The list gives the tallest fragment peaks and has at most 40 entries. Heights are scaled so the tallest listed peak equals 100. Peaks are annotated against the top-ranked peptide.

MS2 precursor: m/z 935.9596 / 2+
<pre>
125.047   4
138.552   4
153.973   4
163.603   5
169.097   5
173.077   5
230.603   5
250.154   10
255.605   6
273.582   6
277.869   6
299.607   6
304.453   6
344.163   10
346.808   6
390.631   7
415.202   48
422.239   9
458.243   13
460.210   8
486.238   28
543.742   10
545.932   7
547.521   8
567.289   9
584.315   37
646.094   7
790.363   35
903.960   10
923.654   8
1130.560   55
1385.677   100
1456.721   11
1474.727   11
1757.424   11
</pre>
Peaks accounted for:
* 1385.677 = y(13)
* 1130.560 = y(10)
* 415.202 = b(4)
* 584.315 = y(5)
* 486.238 = b(5)
* 458.243 = a(5)
* 1456.721 = y(14)
* 344.163 = internal-PVM[+15.9949]
* 250.154 = b(3)-H2O
* 903.960 = parent-CH4SO++
* 567.289 = y(5)-NH3
* 422.239 = b(5)-CH4SO
* 169.097 = b(2)
Sequence: APVM[+15.9949]APGTPYGTQPPQSR
How sure: fairly high
Mods: oxidation on M4; Precursor error: +0.2 ppm; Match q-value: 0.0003; Protein match: ABC transporter substrate-binding protein (THSYN_17360, A0A2K8UAH5); Location: 109-126; Observed mass: 1869.905 Da; Stretches of unproven order: A1-P2, V3-M4, P6-T8, P9-Q13, P14-R18

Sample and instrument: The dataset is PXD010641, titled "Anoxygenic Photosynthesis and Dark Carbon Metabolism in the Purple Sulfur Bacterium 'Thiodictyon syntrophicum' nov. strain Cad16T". The sample was sourced from Candidatus Thiodictyon syntrophicum str. Cad16. Experimental condition: strain: Cad16T; genome: GCA_002813775.1; material: cells from in situ dialysis bag culture; medium: autotrophic Pfennig's medium II; setting: Lake Cadagno chemocline, in situ. Enzymatic digestion was performed using trypsin. Precursors were fragmented using HCD; instrument: Q Exactive.